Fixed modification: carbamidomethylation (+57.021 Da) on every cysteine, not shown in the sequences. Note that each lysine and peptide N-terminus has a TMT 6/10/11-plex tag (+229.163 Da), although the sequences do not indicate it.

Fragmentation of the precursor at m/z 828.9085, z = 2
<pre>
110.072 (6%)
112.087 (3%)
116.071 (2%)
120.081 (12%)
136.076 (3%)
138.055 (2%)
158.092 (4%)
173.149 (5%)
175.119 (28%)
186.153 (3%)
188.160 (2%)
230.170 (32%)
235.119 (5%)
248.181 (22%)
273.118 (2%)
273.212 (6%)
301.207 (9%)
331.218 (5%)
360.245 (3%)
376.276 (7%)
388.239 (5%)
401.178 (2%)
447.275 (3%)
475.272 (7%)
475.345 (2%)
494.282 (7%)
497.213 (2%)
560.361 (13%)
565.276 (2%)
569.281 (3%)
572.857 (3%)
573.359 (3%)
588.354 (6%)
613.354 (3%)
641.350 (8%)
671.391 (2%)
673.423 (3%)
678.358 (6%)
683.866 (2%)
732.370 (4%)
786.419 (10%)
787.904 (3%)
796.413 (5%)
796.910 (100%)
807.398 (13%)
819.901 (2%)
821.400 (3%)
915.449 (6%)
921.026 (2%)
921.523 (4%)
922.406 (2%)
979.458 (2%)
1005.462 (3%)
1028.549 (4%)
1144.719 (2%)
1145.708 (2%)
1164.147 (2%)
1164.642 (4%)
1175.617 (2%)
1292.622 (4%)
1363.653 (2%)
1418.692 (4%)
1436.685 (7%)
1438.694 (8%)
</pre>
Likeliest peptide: ASSIM(+15.99)DELFQDR
Match confidence: 0.99
Alternatives: none in contention
Modifications: oxidation on M5
Error: -0.2 ppm
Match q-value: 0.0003
Measured neutral mass: 1655.802 Da
Peak assignments:
796.910	p-CH4SO++
230.170	whole tag
175.119	y1+
560.361	a4+
807.398	y6+
120.081	imm F
786.419	b6-CH4SO+
301.207	b1+
475.272	b3+
273.212	a1+
588.354	b4+
678.358	y5+
388.239	b2+
158.092	y1-NH3+
1418.692	b11-CH4SO+
1028.549	b8-CH4SO+
447.275	a3+
1005.462	y8-CH4SO+
360.245	a2+
112.087	imm R-NH3
979.458	b7+
401.178	y3-NH3+
671.391	b5-CH4SO+
819.901	p-H2O++
565.276	y4+
273.118	y2-NH3+
1175.617	b9-CH4SO+

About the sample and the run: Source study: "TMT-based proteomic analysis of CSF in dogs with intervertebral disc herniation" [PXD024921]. Source species: Canis lupus familiaris. Experimental condition: material: cerebrospinal fluid; multiplexed groups: intervertebral disc herniation and healthy control, with pooled internal standard. Digestion was done with trypsin. Spectrometer: Q Exactive Plus.